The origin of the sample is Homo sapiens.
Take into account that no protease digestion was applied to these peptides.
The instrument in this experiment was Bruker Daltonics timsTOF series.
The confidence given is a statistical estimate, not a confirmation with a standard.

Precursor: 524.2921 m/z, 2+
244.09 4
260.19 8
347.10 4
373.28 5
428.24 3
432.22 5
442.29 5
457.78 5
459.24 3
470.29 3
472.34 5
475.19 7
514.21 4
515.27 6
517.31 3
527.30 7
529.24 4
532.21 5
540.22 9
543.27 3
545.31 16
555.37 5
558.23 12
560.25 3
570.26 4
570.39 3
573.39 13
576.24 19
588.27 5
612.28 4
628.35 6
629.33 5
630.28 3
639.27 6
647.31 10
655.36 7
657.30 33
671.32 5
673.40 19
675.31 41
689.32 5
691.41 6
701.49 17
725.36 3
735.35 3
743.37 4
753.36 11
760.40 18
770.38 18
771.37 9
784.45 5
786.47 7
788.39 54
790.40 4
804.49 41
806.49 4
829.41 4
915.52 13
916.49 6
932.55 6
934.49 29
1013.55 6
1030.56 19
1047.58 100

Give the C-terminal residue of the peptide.
Residue: leucine or isoleucine (L/I).

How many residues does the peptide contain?
The peptide is 9 residues long.

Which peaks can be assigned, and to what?
244.09 [b2], 260.19 [y2], 347.10 [b3], 373.28 [y3], 432.22 [int. CKTV], 442.29 [int. KTVL], 457.78 [y8-H2O(2+)], 472.34 [y4], 475.19 [b4], 558.23 [b5-H2O], 573.39 [y5], 576.24 [b5], 647.31 [a6], 657.30 [b6-H2O], 675.31 [b6], 701.49 [y6], 760.40 [a7], 770.38 [b7-H2O], 771.37 [b7-NH3], 786.47 [y7-H2O], 788.39 [b7], 804.49 [y7], 915.52 [y8-NH3], 916.49 [b8], 932.55 [y8], 1047.58 [precursor]

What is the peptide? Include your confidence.
DQCKTVLKL [confident, 99%]

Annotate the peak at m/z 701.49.
m/z 701.49 is y6: the last 6 residues (KTVLKL), charge 1+.